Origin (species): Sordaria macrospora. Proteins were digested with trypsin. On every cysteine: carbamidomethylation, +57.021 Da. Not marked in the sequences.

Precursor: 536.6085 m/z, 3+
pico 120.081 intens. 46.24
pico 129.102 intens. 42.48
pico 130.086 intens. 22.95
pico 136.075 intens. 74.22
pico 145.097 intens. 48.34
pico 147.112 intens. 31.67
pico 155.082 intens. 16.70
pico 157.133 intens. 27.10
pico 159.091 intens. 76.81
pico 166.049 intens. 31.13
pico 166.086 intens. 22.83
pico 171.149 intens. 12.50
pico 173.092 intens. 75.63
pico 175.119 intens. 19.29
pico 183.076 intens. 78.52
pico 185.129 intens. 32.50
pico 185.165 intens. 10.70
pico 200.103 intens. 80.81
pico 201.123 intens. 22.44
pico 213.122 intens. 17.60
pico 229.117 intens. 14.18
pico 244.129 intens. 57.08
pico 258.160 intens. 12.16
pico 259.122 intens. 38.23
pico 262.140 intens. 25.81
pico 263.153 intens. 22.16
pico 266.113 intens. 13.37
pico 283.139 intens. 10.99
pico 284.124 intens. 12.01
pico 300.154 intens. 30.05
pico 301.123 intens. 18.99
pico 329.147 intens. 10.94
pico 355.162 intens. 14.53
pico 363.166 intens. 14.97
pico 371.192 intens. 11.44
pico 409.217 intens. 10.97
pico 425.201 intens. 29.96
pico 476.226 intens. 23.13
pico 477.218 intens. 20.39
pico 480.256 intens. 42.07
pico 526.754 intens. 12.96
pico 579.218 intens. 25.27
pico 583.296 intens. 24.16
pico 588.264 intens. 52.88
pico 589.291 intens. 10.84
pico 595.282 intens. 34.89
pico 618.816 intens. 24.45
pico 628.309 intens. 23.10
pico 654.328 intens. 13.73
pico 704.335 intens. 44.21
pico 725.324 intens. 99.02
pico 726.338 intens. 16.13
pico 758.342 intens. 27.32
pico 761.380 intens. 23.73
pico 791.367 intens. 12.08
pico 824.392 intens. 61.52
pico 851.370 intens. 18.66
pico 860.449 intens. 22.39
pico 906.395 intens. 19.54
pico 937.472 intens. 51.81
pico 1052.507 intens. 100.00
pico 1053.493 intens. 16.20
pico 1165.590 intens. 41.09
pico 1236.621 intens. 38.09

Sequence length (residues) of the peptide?
A total of 14 residues.

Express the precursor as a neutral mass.
A neutral mass of 1606.804 Da follows from (m/z − 1.00728) × 3.

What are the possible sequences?
AQTAALDLVHYYDK (99%)

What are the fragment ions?
y1 = 147.112, y2 = 262.140, y3 = 425.201, y4 = 588.264, y5 = 725.324, y5++ = 363.166, y6 = 824.392, y7 = 937.472, y8 = 1052.507, y8++ = 526.754, y9 = 1165.590, y9++ = 583.296, y10 = 1236.621, y10++ = 618.816, y11++ = 654.328, b2 = 200.103, y1-H2O = 129.102, y1-NH3 = 130.086, y2-H2O = 244.129, b2-NH3 = 183.076, b3-H2O = 283.139, b3-NH3 = 284.124, b4-NH3 = 355.162, int(TA-CO) = 145.097, int(TA-H2O) = 155.082, int(AL-CO) = 157.133, int(TA) = 173.092, int(AL) = 185.129, int(LD-CO) = 201.123, int(LD) = 229.117, int(ALD) = 300.154, int(AALD) = 371.192, int(HYYD) = 579.218, Imm-Y = 136.075

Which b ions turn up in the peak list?
b2.

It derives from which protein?
DUF2264 domain-containing protein (SMACR_04495, A0A8S9A300), residues 258 to 271.